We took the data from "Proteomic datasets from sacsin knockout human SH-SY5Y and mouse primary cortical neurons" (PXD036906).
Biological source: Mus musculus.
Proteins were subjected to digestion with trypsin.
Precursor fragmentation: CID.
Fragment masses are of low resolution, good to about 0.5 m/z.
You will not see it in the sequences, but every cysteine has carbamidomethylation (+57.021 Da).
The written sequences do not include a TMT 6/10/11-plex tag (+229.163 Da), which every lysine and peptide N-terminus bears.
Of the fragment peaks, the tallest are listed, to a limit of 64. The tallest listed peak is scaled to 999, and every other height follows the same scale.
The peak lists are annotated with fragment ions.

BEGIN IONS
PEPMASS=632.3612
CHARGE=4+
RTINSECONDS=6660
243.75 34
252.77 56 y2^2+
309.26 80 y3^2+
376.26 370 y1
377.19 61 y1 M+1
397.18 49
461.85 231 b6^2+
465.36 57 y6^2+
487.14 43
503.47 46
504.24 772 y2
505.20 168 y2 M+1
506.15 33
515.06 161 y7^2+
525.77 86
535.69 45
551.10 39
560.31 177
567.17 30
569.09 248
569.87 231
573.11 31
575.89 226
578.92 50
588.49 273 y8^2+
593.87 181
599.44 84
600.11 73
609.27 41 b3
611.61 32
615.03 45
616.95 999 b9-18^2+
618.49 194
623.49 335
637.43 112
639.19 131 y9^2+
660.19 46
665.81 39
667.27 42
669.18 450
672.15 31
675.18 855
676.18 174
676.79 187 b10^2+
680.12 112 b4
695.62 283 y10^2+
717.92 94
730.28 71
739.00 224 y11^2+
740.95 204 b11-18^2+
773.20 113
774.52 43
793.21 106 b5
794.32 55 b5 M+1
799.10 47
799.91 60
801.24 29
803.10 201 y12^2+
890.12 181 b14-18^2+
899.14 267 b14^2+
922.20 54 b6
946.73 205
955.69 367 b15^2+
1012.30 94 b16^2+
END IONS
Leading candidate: DTYALEQSLTFVQALIQK
Match confidence: 0.99
Formula: C110[13C]8H190N24[15N]2O34 | Calculated monoisotopic mass: 2525.4147 Da | Precursor mass error: +0.4 ppm | Share of listed intensity explained: 55% | Bond coverage: 14 of 17 | Protein: Metabotropic glutamate receptor 7 (Grm7, Q68ED2) | Protein's organism: Mus musculus | Order taken from the database: D1-Y3, Q13-A14